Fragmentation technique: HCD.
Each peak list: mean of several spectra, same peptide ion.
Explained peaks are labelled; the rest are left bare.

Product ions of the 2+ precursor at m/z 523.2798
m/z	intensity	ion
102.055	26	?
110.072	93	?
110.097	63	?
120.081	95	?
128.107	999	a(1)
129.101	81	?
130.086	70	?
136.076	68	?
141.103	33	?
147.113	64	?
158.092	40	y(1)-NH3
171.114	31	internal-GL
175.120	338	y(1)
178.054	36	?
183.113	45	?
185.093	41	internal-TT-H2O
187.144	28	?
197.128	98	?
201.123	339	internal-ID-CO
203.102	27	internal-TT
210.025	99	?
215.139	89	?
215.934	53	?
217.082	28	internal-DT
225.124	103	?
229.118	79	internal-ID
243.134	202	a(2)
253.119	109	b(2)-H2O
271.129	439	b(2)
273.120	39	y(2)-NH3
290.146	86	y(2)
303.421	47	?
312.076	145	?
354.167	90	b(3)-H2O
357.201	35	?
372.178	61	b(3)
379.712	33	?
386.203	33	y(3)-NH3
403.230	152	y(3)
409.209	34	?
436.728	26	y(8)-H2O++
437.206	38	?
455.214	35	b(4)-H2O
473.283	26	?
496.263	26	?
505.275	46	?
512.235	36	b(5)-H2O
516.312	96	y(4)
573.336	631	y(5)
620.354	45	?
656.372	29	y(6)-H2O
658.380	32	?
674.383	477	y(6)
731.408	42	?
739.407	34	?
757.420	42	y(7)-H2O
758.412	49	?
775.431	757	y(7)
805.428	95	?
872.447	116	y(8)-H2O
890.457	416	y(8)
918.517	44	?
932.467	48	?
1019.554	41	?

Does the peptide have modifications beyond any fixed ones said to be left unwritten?
Yes, the peptide has acetylation on the N-terminus.

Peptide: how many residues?
9 residues.

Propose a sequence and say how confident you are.
[Acetyl]-LDTTGLIDR
P(correct): 99%

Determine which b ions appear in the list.
b2 and b3.

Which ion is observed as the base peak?
m/z 128.107, ion a(1), the first residue (L), charge 1+, minus CO.

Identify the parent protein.
3-oxoacyl-[acyl-carrier-protein] synthase 1 (fabB, P0A953), residues 54 to 62.

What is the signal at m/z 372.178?
At m/z 372.178 the ion is b(3), which denotes the first 3 residues (LDT), charge 1+.